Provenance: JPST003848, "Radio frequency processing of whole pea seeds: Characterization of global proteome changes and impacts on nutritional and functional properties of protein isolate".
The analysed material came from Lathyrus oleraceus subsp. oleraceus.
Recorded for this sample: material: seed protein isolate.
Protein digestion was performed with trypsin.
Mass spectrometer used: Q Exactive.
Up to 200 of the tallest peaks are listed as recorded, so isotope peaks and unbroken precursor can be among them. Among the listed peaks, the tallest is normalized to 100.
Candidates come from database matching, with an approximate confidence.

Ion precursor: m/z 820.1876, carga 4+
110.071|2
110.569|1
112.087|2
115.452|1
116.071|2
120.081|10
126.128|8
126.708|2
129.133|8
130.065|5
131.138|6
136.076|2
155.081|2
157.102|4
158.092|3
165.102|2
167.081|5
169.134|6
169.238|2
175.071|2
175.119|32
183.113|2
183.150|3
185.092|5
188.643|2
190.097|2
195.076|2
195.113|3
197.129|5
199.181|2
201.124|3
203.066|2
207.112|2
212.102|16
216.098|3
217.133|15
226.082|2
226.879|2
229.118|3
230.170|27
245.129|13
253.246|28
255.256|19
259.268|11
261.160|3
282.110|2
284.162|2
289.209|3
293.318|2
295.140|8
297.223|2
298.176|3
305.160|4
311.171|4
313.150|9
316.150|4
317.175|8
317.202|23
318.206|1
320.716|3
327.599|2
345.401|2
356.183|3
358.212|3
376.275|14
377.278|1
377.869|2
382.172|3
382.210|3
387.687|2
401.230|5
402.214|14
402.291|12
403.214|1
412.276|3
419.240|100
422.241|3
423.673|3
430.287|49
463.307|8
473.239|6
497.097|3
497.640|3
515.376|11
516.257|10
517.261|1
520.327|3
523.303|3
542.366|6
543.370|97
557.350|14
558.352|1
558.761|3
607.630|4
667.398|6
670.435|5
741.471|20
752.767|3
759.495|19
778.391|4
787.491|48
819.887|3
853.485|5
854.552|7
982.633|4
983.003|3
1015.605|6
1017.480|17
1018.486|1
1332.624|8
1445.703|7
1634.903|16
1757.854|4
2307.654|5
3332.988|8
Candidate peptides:
1. (+229.16)-SLLPFIDSPNTLLSDLWSDRFPDPFR: good
Mods: a TMT 6/10/11-plex tag on the N-terminus
Elemental formula: C150[13C]4H230N35[15N]O43
Share of listed intensity explained: 64%
Backbone bonds with an ion: 9 of 25
Precursor neutral mass: 3276.721 Da
Order not fixed by the main ion series: P4-F5, I6-D7, S8-N10, T11-R20, F21-D23, P24-F25
Peak identities:
- y1+, 175.119
- y3+, 419.240
- y6+, 778.391
- y16++, 983.003
- b1+, 317.202
- b2+, 430.287
- b3+, 543.370
- b5+, 787.491
- b7+, 1015.605
- y1-NH3+, 158.092
- y2-NH3+, 305.160
- y3-H2O+, 401.230
- y3-NH3+, 402.214
- y4-H2O+, 516.257
- b2-H2O+, 412.276
- a1+, 289.209
- a2+, 402.291
- a3+, 515.376
- a5+, 759.495
- SP-H2O internal, 167.081
- DS-CO internal, 175.071
- LS-H2O internal, 183.113
- SP internal, 185.092
- LS internal, 201.124
- DS internal, 203.066
- PN internal, 212.102
- NT internal, 216.098
- PF-CO internal, 217.133
- ID internal, 229.118
- PF internal, 245.129
- FI internal, 261.160
- PNT-H2O internal, 295.140
- PNT internal, 313.150
- IDS internal, 316.150
- LPF internal, 358.212
- PFID internal, 473.239
- Imm-R-NH3, 112.087
- Imm-F, 120.081
- whole tag, 230.170
- tag reporter, 126.128
- tag reporter, 129.133
- tag reporter, 131.138
- b1+ M+1, 318.206
- y3-NH3+ M+1, 403.214
- y4-H2O+ M+1, 517.261